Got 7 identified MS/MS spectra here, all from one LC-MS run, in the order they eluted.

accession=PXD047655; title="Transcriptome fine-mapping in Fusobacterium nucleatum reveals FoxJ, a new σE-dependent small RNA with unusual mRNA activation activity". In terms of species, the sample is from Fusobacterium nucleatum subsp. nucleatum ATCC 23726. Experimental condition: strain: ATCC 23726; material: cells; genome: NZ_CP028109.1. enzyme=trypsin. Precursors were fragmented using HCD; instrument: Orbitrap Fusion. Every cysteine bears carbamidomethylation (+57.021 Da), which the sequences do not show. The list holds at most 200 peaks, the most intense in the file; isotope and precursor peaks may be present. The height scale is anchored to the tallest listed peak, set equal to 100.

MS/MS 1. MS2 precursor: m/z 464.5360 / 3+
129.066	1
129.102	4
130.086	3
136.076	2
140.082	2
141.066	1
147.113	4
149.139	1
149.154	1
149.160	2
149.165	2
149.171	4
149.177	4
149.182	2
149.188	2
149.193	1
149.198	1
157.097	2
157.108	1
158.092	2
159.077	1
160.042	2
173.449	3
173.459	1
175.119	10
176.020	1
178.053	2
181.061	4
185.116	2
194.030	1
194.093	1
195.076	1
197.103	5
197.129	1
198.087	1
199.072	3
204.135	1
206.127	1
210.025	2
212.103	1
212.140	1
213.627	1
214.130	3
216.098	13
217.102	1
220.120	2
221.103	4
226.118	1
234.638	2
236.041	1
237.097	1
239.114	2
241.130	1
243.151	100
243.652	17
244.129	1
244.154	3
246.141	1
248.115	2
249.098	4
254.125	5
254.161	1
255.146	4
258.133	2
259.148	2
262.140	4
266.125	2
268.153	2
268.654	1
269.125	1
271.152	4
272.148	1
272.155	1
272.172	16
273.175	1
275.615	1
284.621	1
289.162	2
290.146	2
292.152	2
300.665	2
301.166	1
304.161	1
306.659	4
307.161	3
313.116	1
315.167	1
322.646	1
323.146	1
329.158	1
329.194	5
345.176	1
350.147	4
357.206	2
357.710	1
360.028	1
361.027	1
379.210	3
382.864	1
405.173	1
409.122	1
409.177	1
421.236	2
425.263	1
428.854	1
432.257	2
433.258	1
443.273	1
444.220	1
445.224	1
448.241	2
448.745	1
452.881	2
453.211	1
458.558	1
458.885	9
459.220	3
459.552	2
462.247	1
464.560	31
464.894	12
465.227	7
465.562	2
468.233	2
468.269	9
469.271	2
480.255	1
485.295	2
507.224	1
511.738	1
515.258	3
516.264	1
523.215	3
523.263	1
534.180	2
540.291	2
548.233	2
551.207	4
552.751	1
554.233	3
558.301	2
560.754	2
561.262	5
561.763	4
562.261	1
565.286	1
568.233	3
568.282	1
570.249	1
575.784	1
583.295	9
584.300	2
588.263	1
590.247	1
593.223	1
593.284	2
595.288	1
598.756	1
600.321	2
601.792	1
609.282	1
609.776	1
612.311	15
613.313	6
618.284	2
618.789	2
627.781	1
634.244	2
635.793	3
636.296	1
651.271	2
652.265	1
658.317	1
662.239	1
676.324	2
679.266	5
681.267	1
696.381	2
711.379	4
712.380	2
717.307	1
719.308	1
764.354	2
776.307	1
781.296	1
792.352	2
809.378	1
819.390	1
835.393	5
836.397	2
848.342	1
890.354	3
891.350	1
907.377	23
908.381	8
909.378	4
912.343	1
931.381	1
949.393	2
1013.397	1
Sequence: IQHTMEENM(ox)DK (prob. 0.90)
Molecular formula: C55H90N16O22S2 | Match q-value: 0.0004 | Taxon: Fusobacterium nucleatum | Precursor neutral mass: 1390.586 Da
Fragment ions:
129.102  y1-H2O
130.086  y1-NH3
147.113  y1
244.129  y2-H2O
262.140  y2
345.176  y3-CH4SO
379.210  b3
409.177  y3
459.220  y4-CH4SO
462.247  b4-H2O
480.255  b4
523.215  y4
588.263  y5-CH4SO
593.284  b5-H2O
634.244  y5-H2O
652.265  y5
717.307  y6-CH4SO
848.342  y7-CH4SO
912.343  y7
949.393  y8-CH4SO
1013.397  y8

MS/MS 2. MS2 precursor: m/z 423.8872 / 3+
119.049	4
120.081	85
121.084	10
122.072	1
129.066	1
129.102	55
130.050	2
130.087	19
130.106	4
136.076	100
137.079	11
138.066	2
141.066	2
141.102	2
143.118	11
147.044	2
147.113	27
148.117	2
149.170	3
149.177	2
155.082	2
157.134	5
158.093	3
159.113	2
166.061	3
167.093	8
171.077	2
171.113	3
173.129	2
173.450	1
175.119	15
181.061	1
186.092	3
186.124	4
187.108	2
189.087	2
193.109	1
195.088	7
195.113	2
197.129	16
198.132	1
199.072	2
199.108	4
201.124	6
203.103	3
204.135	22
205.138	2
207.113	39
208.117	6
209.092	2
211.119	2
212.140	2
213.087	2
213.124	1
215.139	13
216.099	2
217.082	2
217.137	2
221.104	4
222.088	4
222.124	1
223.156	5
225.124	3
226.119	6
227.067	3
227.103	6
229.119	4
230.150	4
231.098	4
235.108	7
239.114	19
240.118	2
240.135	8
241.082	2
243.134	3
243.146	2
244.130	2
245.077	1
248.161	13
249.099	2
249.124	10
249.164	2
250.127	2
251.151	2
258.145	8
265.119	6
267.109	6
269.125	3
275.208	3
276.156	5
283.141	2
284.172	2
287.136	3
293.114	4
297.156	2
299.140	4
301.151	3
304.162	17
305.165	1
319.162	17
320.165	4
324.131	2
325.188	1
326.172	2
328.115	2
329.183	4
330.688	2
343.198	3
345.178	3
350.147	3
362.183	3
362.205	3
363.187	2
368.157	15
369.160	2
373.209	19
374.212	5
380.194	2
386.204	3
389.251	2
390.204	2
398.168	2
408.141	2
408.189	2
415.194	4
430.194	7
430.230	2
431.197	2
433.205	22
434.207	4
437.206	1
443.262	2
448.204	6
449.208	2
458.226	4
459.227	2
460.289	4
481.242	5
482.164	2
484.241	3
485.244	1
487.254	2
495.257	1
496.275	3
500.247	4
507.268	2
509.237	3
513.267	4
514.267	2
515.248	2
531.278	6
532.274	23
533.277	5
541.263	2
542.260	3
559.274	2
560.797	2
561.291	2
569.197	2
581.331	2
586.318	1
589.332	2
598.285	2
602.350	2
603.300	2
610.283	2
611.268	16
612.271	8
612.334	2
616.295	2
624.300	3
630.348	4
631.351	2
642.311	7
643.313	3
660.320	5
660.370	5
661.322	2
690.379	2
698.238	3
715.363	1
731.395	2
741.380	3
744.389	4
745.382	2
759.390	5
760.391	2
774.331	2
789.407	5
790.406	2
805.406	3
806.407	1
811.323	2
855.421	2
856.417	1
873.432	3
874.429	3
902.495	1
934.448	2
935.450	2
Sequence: THELEKVEER (prob. 0.99)
Molecular formula: C53H88N16O20 | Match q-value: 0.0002 | Taxon: Fusobacterium nucleatum | Precursor neutral mass: 1268.640 Da
Fragment ions:
158.093  y1-NH3
175.119  y1
211.119  a2
221.104  b2-H2O
239.114  b2
240.118  b2 iso1
287.136  y2-NH3
304.162  y2
305.165  y2 iso1
330.688  y5²⁺
350.147  b3-H2O
368.157  b3
369.160  b3 iso1
386.204  y6-H2O²⁺
390.204  y9³⁺
415.194  y3-H2O
433.205  y3
434.207  y3 iso1
481.242  b4
507.268  y8-H2O²⁺
515.248  y4-NH3
532.274  y4
533.277  y4 iso1
610.283  b5
660.370  y5
789.407  y6
790.406  y6 iso1
902.495  y7

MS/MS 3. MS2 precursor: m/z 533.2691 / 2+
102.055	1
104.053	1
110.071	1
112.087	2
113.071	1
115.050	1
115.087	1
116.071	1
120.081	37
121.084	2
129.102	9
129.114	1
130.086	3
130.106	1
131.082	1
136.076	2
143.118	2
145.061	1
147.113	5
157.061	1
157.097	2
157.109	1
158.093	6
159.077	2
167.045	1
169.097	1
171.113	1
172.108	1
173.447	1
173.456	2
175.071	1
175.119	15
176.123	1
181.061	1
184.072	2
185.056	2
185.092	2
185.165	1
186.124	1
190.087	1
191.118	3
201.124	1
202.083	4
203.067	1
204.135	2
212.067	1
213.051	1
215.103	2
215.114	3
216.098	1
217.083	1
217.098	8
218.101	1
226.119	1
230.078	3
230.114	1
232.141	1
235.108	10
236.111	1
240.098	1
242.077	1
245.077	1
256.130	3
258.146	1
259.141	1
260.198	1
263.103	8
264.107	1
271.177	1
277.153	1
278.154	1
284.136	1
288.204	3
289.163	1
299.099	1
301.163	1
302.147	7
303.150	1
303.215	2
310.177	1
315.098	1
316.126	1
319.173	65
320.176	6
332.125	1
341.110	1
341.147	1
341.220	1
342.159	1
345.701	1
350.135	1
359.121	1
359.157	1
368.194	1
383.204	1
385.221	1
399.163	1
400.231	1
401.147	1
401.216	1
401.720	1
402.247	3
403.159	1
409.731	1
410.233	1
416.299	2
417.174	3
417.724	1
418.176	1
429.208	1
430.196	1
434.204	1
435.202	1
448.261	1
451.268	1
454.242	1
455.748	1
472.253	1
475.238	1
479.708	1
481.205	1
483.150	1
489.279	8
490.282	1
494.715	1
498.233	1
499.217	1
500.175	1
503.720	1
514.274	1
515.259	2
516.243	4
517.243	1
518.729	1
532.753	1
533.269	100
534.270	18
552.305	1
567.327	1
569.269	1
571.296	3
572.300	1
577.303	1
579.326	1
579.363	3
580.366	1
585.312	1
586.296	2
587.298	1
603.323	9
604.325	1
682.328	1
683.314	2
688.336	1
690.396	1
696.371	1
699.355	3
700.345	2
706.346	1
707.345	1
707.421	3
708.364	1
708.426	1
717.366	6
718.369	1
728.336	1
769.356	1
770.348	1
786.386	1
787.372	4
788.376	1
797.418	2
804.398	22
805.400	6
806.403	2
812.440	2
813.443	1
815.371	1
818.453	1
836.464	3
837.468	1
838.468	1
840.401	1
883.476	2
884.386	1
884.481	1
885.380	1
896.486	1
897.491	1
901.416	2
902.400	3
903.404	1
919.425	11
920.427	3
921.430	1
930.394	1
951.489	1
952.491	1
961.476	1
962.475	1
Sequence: NDEQYLRK (prob. 0.90)
Molecular formula: C45H72N14O16 | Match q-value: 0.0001 | Taxon: Fusobacterium nucleatum | Precursor neutral mass: 1064.524 Da
Fragment ions:
102.055  imm E
112.087  imm R-NH3
129.102  y1-H2O
129.114  imm R
130.086  y1-NH3
130.106  y1-H2O iso1
136.076  imm Y
147.113  y1
202.083  a2
212.067  b2-H2O
213.051  b2-NH3
230.078  b2
303.215  y2
341.110  b3-H2O
345.701  y5-NH3²⁺
359.121  b3
409.731  y6-H2O²⁺
410.233  y6-H2O²⁺ iso1
416.299  y3
533.269  prec²⁺
579.363  y4
580.366  y4 iso1
690.396  y5-NH3
707.421  y5
708.426  y5 iso1
818.453  y6-H2O
836.464  y6
837.468  y6 iso1
838.468  y6 iso2
901.416  b7-H2O
902.400  b7-NH3
903.404  b7-NH3 iso1
919.425  b7
920.427  b7 iso1
921.430  b7 iso2
951.489  y7
952.491  y7 iso1
Looks chimeric with: FDSNNSNIR [z=2] - y1 175.119, b2 263.103, y2 288.204, b3 350.135, y3 402.247, y4 489.279, y5 603.323, y6 717.366, y7 804.398

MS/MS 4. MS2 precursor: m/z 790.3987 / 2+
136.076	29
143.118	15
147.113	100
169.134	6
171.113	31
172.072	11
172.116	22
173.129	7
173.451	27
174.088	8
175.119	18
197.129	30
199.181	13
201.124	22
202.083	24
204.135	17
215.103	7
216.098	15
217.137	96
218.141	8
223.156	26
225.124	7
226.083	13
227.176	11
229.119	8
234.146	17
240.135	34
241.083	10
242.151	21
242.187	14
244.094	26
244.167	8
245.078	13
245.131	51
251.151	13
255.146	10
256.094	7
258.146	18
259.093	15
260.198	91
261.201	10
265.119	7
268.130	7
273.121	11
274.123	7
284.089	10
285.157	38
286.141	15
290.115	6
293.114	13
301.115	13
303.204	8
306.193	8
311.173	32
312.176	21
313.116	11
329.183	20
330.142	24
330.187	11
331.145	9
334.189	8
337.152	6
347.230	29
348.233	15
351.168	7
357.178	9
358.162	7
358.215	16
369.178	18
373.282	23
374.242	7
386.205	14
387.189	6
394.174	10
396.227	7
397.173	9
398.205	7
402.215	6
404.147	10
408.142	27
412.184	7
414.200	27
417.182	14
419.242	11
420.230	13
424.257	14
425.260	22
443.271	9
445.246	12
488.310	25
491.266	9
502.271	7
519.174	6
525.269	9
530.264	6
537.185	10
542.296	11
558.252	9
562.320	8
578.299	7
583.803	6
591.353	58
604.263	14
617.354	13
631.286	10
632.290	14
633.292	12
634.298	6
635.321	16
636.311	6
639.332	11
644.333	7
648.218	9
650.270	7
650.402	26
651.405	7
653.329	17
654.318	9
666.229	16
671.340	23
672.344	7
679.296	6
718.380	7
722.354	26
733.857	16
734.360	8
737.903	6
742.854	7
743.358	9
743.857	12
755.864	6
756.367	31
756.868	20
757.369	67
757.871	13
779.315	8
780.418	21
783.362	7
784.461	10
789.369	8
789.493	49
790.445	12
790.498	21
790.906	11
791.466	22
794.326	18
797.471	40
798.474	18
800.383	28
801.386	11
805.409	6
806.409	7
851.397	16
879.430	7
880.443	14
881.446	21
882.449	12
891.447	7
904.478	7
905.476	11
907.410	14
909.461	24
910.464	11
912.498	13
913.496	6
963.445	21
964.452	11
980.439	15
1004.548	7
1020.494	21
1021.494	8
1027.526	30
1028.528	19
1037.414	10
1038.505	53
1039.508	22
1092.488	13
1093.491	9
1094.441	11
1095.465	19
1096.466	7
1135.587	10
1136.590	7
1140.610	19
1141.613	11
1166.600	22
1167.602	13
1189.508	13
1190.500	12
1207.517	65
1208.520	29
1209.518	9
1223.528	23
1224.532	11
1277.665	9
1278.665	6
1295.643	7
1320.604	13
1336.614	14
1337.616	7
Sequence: LGNEKEEYEDILK (prob. 0.99)
Molecular formula: C69H110N16O26 | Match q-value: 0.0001 | Taxon: Fusobacterium nucleatum | Precursor neutral mass: 1578.783 Da
Fragment ions:
136.076  imm Y
143.118  a2
147.113  y1
171.113  b2
242.187  y2-H2O
260.198  y2
261.201  y2 iso1
268.130  b3-NH3
285.157  b3
301.115  GNE internal
358.162  EDI internal
369.178  EKE-H2O internal
373.282  y3
386.205  a4
387.189  EKE internal
397.173  b4-NH3
408.142  YED internal
414.200  b4
488.310  y4
525.269  b5-NH3
537.185  EYED internal
542.296  b5
583.803  y9²⁺
604.263  b10²⁺
617.354  y5
653.329  b6-H2O
654.318  b6-NH3
671.340  b6
672.344  b6 iso1
733.857  y12²⁺
734.360  y12²⁺ iso1
780.418  y6
783.362  b7-NH3
800.383  b7
801.386  b7 iso1
891.447  y7-H2O
909.461  y7
910.464  y7 iso1
963.445  b8
964.452  b8 iso1
1020.494  y8-H2O
1021.494  y8-H2O iso1
1038.505  y8
1039.508  y8 iso1
1092.488  b9
1093.491  b9 iso1
1166.600  y9
1167.602  y9 iso1
1189.508  b10-H2O
1207.517  b10
1208.520  b10 iso1
1209.518  b10 iso2
1295.643  y10
1320.604  b11
Looks chimeric with: MILGADEESGSACLK [z=2] - b2 245.131, y3 420.230, y4 491.266, y5 578.299, y6 635.321, y7 722.354, y8 851.397, y9 980.439, y10 1095.465, y12 1223.528, y13 1336.614

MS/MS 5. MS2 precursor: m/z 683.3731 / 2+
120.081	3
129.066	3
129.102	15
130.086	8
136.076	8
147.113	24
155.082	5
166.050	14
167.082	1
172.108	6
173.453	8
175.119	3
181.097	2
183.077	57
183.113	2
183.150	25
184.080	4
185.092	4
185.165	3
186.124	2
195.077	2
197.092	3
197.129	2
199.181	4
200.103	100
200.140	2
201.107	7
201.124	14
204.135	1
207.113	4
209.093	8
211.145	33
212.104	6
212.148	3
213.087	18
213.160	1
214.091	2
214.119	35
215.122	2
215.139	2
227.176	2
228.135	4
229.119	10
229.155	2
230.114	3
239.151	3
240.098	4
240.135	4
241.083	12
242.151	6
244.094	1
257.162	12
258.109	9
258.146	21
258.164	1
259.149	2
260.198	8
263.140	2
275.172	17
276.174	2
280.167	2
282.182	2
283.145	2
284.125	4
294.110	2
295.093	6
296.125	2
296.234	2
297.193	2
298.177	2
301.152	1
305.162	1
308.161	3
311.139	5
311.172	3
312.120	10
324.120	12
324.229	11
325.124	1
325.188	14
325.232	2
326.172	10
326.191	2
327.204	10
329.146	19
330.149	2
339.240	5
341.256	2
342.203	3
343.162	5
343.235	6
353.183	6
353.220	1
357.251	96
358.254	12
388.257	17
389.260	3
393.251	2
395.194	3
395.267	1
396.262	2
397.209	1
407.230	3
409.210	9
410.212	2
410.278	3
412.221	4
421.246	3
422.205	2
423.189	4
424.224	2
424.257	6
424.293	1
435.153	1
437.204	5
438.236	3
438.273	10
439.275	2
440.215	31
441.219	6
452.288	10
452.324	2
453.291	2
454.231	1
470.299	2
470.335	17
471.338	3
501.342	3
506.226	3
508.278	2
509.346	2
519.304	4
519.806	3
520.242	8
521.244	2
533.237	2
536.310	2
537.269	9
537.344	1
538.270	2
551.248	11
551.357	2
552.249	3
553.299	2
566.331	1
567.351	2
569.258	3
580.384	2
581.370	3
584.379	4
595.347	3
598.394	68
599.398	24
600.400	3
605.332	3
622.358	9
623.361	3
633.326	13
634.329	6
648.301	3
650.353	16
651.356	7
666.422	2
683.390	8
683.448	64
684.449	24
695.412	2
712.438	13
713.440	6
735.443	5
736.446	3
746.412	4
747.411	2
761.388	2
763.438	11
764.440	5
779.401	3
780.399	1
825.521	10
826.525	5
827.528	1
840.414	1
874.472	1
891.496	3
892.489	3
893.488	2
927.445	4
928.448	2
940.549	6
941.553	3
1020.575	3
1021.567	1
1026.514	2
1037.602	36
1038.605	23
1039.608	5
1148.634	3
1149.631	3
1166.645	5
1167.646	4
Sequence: AQEPDLNPLIQK (prob. 0.99)
Molecular formula: C60H100N16O20 | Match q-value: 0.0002 | Taxon: Fusobacterium nucleatum | Precursor neutral mass: 1364.732 Da
Fragment ions:
129.102  y1-H2O
130.086  y1-NH3
147.113  y1
172.108  a2
183.077  b2-NH3
184.080  b2-NH3 iso1
200.103  b2
201.107  b2 iso1
257.162  y2-H2O
258.146  y2-NH3
258.164  y2-H2O iso1
259.149  y2-NH3 iso1
275.172  y2
276.174  y2 iso1
301.152  a3
311.139  b3-H2O
312.120  b3-NH3
324.229  PLI internal
325.188  LNP internal
325.232  PLI internal iso1
326.172  PDL internal
326.191  LNP internal iso1
329.146  b3
330.149  b3 iso1
343.162  DLN internal
388.257  y3
389.260  y3 iso1
438.273  LNPL internal
439.275  LNPL internal iso1
440.215  PDLN internal
441.219  PDLN internal iso1
452.288  PLIQ internal
453.291  PLIQ internal iso1
501.342  y4
519.304  y9²⁺
519.806  y9²⁺ iso1
537.269  PDLNP internal
538.270  PDLNP internal iso1
581.370  y5-NH3
598.394  y5
599.398  y5 iso1
600.400  y5 iso2
650.353  PDLNPL internal
651.356  PDLNPL internal iso1
695.412  y6-NH3
712.438  y6
713.440  y6 iso1
825.521  y7
826.525  y7 iso1
827.528  y7 iso2
940.549  y8
941.553  y8 iso1
1020.575  y9-NH3
1037.602  y9
1038.605  y9 iso1
1039.608  y9 iso2
1148.634  y10-H2O
1149.631  y10-H2O iso1
1166.645  y10
1167.646  y10 iso1

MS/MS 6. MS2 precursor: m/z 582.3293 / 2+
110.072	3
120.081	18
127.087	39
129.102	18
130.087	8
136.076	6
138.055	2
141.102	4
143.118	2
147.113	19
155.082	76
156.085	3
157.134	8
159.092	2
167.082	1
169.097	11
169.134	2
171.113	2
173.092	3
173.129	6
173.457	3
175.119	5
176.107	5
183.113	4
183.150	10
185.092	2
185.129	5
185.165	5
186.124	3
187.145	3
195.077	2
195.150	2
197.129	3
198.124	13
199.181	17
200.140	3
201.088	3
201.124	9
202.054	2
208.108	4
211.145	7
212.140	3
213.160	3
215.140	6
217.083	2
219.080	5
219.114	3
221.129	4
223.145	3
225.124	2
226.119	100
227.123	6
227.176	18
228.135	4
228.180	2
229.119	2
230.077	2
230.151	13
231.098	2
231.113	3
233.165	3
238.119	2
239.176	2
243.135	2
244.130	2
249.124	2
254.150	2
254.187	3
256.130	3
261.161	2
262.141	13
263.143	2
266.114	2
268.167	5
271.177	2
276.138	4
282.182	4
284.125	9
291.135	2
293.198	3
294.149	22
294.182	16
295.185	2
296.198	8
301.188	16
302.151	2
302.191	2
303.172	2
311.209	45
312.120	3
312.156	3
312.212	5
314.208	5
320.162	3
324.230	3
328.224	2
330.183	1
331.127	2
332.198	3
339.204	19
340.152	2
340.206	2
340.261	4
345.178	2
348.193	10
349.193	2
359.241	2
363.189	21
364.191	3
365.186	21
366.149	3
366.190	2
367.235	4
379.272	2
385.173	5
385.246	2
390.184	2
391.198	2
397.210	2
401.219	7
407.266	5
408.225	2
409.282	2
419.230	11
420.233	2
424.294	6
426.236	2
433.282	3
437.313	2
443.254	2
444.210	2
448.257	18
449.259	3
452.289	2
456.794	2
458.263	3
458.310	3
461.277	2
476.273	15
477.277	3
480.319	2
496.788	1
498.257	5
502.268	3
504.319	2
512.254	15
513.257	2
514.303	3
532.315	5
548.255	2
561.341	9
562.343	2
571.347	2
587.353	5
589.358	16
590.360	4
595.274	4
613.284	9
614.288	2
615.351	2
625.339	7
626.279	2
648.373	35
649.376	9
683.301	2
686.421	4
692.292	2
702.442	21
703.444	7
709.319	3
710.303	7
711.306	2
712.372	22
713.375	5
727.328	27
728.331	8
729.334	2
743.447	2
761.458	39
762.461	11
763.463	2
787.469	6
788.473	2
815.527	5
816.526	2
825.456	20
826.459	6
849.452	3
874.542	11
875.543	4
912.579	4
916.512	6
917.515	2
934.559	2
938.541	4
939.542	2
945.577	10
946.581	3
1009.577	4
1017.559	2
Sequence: GPAIISLFAM(ox)K (prob. 0.99)
Molecular formula: C54H90N12O14S | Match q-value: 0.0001 | Taxon: Fusobacterium nucleatum | Precursor neutral mass: 1162.644 Da
Fragment ions:
120.081  imm F
127.087  a2
129.102  y1-H2O
130.087  y1-NH3
147.113  y1
155.082  b2
156.085  b2 iso1
198.124  a3
208.108  b3-H2O
226.119  b3
227.123  b3 iso1
230.151  y2-CH4SO
276.138  y2-H2O
282.182  PAI internal
294.149  y2
296.198  IIS-H2O internal
301.188  y3-CH4SO
302.191  y3-CH4SO iso1
311.209  a4
312.212  a4 iso1
314.208  IIS internal
330.183  SLF-H2O internal
332.198  LFA internal
339.204  b4
340.206  b4 iso1
348.193  SLF internal
349.193  SLF internal iso1
365.186  y3
366.149  FAM(ox) internal
366.190  y3 iso1
385.246  AIIS internal
419.230  SLFA internal
420.233  SLFA internal iso1
424.294  a5
448.257  y4-CH4SO
449.259  y4-CH4SO iso1
452.289  b5
461.277  ISLF internal
512.254  y4
513.257  y4 iso1
561.341  y5-CH4SO
562.343  y5-CH4SO iso1
625.339  y5
648.373  y6-CH4SO
649.376  y6-CH4SO iso1
712.372  y6
713.375  y6 iso1
761.458  y7-CH4SO
762.461  y7-CH4SO iso1
763.463  y7-CH4SO iso2
825.456  y7
826.459  y7 iso1
874.542  y8-CH4SO
875.543  y8-CH4SO iso1
938.541  y8
939.542  y8 iso1
945.577  y9-CH4SO
946.581  y9-CH4SO iso1
1009.577  y9

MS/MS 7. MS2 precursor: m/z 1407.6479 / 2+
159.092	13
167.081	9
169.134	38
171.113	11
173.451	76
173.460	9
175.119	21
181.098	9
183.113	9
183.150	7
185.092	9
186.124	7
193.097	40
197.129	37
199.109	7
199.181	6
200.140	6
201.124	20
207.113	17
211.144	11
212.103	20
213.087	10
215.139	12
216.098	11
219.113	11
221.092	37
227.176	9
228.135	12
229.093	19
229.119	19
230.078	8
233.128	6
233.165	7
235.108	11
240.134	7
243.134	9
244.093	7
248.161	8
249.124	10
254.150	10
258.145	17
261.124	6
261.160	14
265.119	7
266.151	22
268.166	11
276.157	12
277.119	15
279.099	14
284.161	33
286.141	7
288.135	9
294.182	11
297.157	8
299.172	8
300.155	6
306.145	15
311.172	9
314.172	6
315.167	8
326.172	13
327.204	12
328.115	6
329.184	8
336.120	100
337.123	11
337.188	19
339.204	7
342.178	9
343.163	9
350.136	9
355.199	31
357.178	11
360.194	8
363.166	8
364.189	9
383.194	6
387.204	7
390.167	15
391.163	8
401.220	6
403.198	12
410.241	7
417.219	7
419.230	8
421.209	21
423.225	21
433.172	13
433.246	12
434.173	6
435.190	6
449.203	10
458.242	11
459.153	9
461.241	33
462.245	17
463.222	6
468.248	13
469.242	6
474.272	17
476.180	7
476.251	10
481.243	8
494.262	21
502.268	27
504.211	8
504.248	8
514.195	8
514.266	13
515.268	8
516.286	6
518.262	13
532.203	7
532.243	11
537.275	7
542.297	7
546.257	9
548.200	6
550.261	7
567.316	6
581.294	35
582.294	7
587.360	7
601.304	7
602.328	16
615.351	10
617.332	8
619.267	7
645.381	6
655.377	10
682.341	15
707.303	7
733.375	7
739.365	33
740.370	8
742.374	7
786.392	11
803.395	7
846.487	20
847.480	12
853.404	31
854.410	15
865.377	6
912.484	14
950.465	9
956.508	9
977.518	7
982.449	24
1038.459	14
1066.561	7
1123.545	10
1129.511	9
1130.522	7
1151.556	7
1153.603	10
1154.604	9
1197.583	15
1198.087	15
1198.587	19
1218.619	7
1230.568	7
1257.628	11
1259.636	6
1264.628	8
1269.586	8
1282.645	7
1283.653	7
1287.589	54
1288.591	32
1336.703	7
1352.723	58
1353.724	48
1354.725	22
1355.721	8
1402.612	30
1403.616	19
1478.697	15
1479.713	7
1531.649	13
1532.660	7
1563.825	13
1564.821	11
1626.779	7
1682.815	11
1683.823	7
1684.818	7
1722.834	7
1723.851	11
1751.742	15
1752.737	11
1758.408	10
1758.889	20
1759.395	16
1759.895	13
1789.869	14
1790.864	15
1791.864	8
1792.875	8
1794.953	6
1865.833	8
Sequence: GYDLPVSAFLGYEDGTFENGTSAFEK (prob. 0.99)
Molecular formula: C128H180N28O44 | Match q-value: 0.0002 | Precursor neutral mass: 2813.281 Da
Fragment ions:
193.097  a2
221.092  b2
258.145  y2-H2O
266.151  PVS-H2O internal
276.157  y2
284.161  PVS internal
288.135  SAF-H2O internal
306.145  SAF internal
326.172  DLP internal
336.120  b3
337.123  b3 iso1
350.136  GYE internal
355.199  PVSA internal
391.163  FEN internal
419.230  SAFL internal
421.209  a4
423.225  y3
435.190  GTFE internal
449.203  b4
463.222  LGYE internal
476.251  y4-H2O
481.243  FLGY internal
494.262  y4
502.268  PVSAF internal
518.262  a5
546.257  b5
581.294  y5
582.294  y5 iso1
615.351  PVSAFL internal
682.341  y6
739.365  y7
740.370  y7 iso1
803.395  b8
853.404  y8
854.410  y8 iso1
950.465  b9
982.449  y9
1129.511  y10
1130.522  y10 iso1
1230.568  y11
1269.586  y12-H2O
1287.589  y12
1288.591  y12 iso1
1402.612  y13
1403.616  y13 iso1
1531.649  y14
1532.660  y14 iso1
1751.742  y16
1752.737  y16 iso1